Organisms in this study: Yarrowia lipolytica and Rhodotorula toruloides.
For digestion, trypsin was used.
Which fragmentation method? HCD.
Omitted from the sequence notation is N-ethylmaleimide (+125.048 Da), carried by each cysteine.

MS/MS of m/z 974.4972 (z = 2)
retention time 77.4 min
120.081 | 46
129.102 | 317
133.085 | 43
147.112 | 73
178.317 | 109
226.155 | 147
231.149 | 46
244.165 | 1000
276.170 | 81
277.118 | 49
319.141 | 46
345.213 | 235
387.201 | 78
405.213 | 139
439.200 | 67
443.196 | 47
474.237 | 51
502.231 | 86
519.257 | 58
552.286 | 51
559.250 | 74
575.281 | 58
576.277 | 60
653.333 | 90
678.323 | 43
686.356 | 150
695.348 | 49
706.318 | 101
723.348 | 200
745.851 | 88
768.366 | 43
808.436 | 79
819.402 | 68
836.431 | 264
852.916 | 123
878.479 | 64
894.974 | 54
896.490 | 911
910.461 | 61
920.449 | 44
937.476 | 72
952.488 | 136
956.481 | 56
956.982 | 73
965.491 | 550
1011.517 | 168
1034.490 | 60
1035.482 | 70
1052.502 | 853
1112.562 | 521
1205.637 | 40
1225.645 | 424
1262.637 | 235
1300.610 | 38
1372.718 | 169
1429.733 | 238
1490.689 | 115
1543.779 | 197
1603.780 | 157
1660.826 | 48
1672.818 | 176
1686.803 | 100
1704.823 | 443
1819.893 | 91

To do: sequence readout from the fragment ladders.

The precursor is at m/z 974.4972, its charge is 2+, and its neutral mass is 1946.980 Da.

y series, C-terminal end first, starting from the mass of water plus a proton (19.018):
y1 147.112: +128.094 = K
y2 244.165: +97.053 = P
y3 345.213: +101.048 = T
y5 686.356: +341.143 = perhaps C(+125.05) + L/I (order unknown)
y7 896.490: +210.134 = perhaps L/I + P (order unknown)
y8 1011.517: +115.027 = D
y9 1112.562: +101.045 = T
y10 1225.645: +113.083 = L/I
y11 1372.718: +147.073 = F
y12 1429.733: +57.015 = G
y13 1543.779: +114.046 = N
y14 1672.818: +129.039 = E
y15 1819.893: +147.075 = F
Final y -> MH+: 128.09 = K

b-ion series, N-terminus onward, starting at 1.007 (a proton):
b2 276.170: +275.163 = perhaps F + K (order unknown)
b3 405.213: +129.043 = E
b4 519.257: +114.044 = N
b5 576.277: +57.020 = G
b6 723.348: +147.071 = F
b7 836.431: +113.083 = L/I
b8 937.476: +101.045 = T
b9 1052.502: +115.026 = D
b11 1262.637: +210.135 = perhaps L/I + P (order unknown)
b12 1490.689: +228.052 = C(+125.05)
b13 1603.780: +113.091 = L/I
b14 1704.823: +101.043 = T
Subtract the last b ion from the whole peptide (MH+, less water): 225.15 = perhaps K + P (order unknown)

Putting the steps together: KFENGFLTD<210.135>CLTPK. This is not a full sequence. Leu and Ile weigh the same, so both are written L.

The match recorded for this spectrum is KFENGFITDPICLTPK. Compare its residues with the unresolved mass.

210.135 Da is PI, whose residues add up to 210.137.
Calculated mass 1946.981 Da; observed 1946.980 Da.

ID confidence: near certain, 99%
Marked peaks:
  120.081 F immonium
  129.102 y1-H2O
  147.112 y1
  226.155 y2-H2O
  244.165 y2
  276.170 b2
  277.118 int FE
  319.141 int NGF
  345.213 y3
  387.201 b3-H2O
  405.213 b3
  439.200 int PIC
  443.196 int CLT
  502.231 b4-NH3
  519.257 b4
  552.286 int PICL
  559.250 b5-NH3
  575.281 b10²⁺
  576.277 b5
  653.333 int PICLT
  686.356 y5
  695.348 a6
  706.318 b6-NH3
  723.348 b6
  745.851 b12²⁺
  808.436 a7
  819.402 b7-NH3
  836.431 b7
  852.916 b14²⁺
  878.479 y7-H2O
  896.490 y7
  920.449 b8-NH3
  937.476 b8
  965.491 precursor-H2O²⁺
  1011.517 y8
  1034.490 b9-H2O
  1035.482 b9-NH3
  1052.502 b9
  1112.562 y9
  1225.645 y10
  1262.637 b11
  1372.718 y11
  1429.733 y12
  1490.689 b12
  1543.779 y13
  1603.780 b13
  1672.818 y14
  1686.803 b14-H2O
  1704.823 b14
  1819.893 y15